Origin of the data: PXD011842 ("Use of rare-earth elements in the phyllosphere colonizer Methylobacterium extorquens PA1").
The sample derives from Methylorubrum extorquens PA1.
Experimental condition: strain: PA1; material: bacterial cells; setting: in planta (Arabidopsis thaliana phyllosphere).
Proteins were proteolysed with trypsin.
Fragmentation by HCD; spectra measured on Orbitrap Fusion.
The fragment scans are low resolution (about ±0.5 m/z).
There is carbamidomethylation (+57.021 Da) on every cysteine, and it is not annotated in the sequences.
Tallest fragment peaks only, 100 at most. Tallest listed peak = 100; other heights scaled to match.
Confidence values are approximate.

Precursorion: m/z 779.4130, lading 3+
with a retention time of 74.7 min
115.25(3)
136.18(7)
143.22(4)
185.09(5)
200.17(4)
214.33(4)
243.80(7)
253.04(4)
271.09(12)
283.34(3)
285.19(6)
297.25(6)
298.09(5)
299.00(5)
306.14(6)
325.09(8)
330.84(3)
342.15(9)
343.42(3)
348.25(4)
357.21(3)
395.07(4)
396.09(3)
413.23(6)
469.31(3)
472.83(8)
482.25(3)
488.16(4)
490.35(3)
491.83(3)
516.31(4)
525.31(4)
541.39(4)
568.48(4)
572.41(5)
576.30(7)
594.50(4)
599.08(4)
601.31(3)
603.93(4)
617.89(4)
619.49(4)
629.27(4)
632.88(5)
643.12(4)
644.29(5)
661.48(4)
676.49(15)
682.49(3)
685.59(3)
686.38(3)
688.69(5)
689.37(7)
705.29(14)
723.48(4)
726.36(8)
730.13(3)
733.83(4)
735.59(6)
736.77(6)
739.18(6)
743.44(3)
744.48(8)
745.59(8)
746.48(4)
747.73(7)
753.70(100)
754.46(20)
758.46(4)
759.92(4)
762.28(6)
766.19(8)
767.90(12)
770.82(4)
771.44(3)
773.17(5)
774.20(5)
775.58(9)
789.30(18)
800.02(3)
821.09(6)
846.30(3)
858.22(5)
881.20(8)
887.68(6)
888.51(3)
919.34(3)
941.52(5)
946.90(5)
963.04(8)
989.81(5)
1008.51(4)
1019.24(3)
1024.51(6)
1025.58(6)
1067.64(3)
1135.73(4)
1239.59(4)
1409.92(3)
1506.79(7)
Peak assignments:
y12^2: 676.49
y13^2: 705.29
y14^2: 753.70
y15^2: 789.30
y17^2: 881.20
b3: 271.09
b4: 342.15
b5: 413.23
b6: 576.30
b4-17: 325.09
b7-18: 629.27
y21-18^3 or y21-17^3: 726.36
Putative IDs:
* AAQAAYALAPGPTEHLMGLALNR (confidence 99%)
Bonds covered: 8 of 22 | Neutral mass: 2335.217 Da | Residues whose order the peaks leave open: A1-Q3, A7-L8, P12-R23